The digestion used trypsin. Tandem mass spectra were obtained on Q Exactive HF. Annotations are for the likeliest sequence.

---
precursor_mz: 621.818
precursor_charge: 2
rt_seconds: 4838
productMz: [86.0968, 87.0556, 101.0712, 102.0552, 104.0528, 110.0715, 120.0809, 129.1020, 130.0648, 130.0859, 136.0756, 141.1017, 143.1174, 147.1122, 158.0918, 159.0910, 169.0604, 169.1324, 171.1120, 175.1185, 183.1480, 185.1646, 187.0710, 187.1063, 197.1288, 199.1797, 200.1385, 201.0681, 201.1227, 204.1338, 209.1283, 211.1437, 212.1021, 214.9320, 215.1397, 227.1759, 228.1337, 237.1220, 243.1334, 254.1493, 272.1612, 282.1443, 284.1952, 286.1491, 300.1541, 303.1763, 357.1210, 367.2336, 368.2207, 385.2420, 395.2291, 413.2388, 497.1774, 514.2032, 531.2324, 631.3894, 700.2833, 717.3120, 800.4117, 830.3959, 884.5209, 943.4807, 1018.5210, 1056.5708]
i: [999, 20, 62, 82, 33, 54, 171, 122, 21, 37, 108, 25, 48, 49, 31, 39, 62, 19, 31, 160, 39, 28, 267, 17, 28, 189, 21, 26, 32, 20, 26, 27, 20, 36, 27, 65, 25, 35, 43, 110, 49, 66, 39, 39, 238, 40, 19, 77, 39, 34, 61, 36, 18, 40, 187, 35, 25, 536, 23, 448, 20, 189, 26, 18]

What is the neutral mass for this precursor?
1241.621 Da [(m/z − 1.00728) × 2].

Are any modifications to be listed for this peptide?
Yes, specifically N-ethylmaleimide on C7.

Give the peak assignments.
y(1) (175.12); y(2) (303.18); y(3) (531.23); y(4) (717.31); y(5) (830.40); y(6) (943.48); y(7) (1056.57); b(2) (187.07); b(3) (300.15); b(4) (413.24); y(1)-NH3 (158.09); y(2)-NH3 (286.15); y(3)-NH3 (514.20); y(4)-NH3 (700.28); b(2)-H2O (169.06); b(3)-H2O (282.14); b(4)-H2O (395.23); a(1) (102.06); a(3) (272.16); a(4) (385.24); int(GL-CO) (143.12); int(GL) (171.11); int(LL-CO) (199.18); int(LL) (227.18); int(GLL) (284.20); int(C(nem)Q) (357.12); immonium L/I (86.10); immonium Q (101.07); immonium W (159.09)

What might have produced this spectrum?
EGLLLWC(nem)QR - 99%

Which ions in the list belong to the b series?
b2, b3 and b4.

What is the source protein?
Alpha-actinin-1 (Actn1, Q9Z1P2), residues 148 to 156 (shared; other genes: 5).

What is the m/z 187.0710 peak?
The ion observed at m/z 187.0710 is b(2). It represents the first 2 residues (EG), charge 1+.